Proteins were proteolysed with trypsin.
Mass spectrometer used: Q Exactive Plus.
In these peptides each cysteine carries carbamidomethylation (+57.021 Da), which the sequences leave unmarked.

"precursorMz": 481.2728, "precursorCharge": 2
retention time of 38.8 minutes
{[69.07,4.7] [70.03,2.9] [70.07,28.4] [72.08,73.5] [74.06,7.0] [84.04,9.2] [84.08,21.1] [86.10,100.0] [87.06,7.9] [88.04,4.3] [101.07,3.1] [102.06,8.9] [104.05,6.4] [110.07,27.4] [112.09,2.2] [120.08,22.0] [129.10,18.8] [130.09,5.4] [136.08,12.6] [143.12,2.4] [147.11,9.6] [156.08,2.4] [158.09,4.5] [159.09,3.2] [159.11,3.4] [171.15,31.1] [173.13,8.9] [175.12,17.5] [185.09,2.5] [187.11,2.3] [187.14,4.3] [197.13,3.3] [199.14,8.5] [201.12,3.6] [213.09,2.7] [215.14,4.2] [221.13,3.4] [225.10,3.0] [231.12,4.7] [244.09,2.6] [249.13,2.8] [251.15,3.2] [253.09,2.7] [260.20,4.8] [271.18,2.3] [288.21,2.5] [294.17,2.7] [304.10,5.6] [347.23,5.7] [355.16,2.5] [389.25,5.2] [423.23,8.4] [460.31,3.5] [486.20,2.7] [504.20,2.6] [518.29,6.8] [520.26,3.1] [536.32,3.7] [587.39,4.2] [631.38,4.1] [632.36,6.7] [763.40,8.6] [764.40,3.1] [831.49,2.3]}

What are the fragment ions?
y1 at 147.11, y2 at 260.20, y3 at 347.23, y4 at 460.31, y6 at 632.36, y7 at 763.40, b2 at 199.14, y1-H2O at 129.10, y1-NH3 at 130.09, a2 at 171.15, LS-CO internal at 173.13, LS internal at 201.12, MGD internal at 304.10, Imm-V at 72.08, Imm-K-NH3 at 84.08, Imm-L/I at 86.10, Imm-D at 88.04, Imm-M at 104.05

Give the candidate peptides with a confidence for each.
VVMGDLSIK (0.99)

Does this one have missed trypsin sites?
No missed sites.

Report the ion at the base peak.
The peak at m/z 86.10 belongs to Imm-L/I, i.e. the immonium ion of leucine or isoleucine.

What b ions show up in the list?
b2.

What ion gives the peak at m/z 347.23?
The peak at m/z 347.23 belongs to y3, i.e. the last 3 residues (SIK), charge 1+.